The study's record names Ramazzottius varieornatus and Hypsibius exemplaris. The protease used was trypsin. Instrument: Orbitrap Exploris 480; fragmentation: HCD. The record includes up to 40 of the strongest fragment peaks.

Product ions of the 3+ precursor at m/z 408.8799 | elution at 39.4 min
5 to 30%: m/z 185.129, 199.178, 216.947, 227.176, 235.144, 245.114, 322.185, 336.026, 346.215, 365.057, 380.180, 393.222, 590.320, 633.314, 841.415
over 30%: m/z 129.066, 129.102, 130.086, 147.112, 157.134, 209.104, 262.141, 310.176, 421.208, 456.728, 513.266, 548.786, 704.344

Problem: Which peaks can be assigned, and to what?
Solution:
147.112	y1 +K
262.141	y2 +D
633.314	y5 +IEE
704.344	y6 +A
841.415	y7 +H
421.208	y7^2
456.728	y8^2 +A
513.266	y9^2 +L
548.786	y10^2 +A
129.066	b2 +GA
129.102	y1-18
130.086	y1-17
245.114	y2-17
157.134	internal-AL-28
185.129	internal-AL
209.104	internal-AH
393.222	internal-ALAH

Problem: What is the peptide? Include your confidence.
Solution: {"GAALAHAIEEDK": "very strong"}

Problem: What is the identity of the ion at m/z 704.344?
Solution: That peak, m/z 704.344, is y6: the last 6 residues (AIEEDK), charge 1+.